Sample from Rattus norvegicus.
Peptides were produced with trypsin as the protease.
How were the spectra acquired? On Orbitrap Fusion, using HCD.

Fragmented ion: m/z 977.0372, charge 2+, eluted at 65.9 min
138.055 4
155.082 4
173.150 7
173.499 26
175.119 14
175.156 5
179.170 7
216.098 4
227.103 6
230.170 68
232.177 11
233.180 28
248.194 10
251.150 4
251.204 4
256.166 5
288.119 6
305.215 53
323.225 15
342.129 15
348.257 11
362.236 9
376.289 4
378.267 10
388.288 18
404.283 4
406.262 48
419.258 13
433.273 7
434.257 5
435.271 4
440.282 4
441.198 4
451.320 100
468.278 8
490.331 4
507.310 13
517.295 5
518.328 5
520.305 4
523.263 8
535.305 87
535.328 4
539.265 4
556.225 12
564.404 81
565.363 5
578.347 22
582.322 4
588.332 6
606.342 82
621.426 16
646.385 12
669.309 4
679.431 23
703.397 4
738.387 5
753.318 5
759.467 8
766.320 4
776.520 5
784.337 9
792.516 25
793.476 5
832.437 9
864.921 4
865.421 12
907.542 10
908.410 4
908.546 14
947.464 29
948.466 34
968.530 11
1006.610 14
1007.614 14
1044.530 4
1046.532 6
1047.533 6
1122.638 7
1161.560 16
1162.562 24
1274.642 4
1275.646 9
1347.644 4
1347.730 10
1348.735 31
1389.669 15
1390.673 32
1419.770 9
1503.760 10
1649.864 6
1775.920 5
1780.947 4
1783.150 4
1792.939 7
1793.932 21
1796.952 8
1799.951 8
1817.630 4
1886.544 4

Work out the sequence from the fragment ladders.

For the precursor at m/z 977.0372 in charge state 2+, the neutral mass is 1952.060 Da.

y ladder as read from the C-terminus, with water plus a proton (19.018) as the base:
y1 451.320: +432.302 = K(+304.21)
y2 564.404: +113.084 = L/I
y3 679.431: +115.027 = D
y4 792.516: +113.085 = L/I
y5 907.542: +115.026 = D
y6 1006.610: +99.068 = V
y ion 1347.730: +341.120 = an unassigned stretch
The gap from the last y ion to the whole peptide (MH+) is 605.34, which corresponds to an unassigned stretch

b series, read from the N-terminus, beginning at a proton (1.007):
b1 406.262: +405.255 = T with the terminal +304.21
b2 535.305: +129.043 = E
b3 606.342: +71.037 = A
b4 703.397: +97.055 = P
b5 832.437: +129.040 = E
b6 947.464: +115.027 = D
b7 1046.532: +99.068 = V
b8 1161.560: +115.028 = D
b9 1274.642: +113.082 = L/I
b10 1389.669: +115.027 = D
Last b ion to MH+ minus water: 545.39 = perhaps K(+304.21) + L/I (order unknown)

The match is [+304.2071]-TEAPEDVDLDLK[+304.2071] (calculated mass 1952.060 Da). Caveat: nothing in these steps tells L from I.

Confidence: 0.99
Fragment matches: {"internal PE": 227.10, "whole tag": 305.22, "internal PED": 342.13, "a1": 378.27, "b1": 406.26, "internal PEDV": 441.20, "y1": 451.32, "a2": 507.31, "b2-H2O": 517.30, "b2": 535.31, "internal PEDVD": 556.23, "y2": 564.40, "a3": 578.35, "b3-H2O": 588.33, "b3": 606.34, "internal PEDVDL": 669.31, "y3": 679.43, "b4": 703.40, "y4": 792.52, "b5": 832.44, "y5": 907.54, "b6": 947.46, "b6+i": 948.47, "precursor-NH3(2+)": 968.53, "y6": 1006.61, "y6+i": 1007.61, "b7": 1046.53, "b7+i": 1047.53, "b8": 1161.56, "b9": 1274.64, "y9": 1347.73, "b10": 1389.67}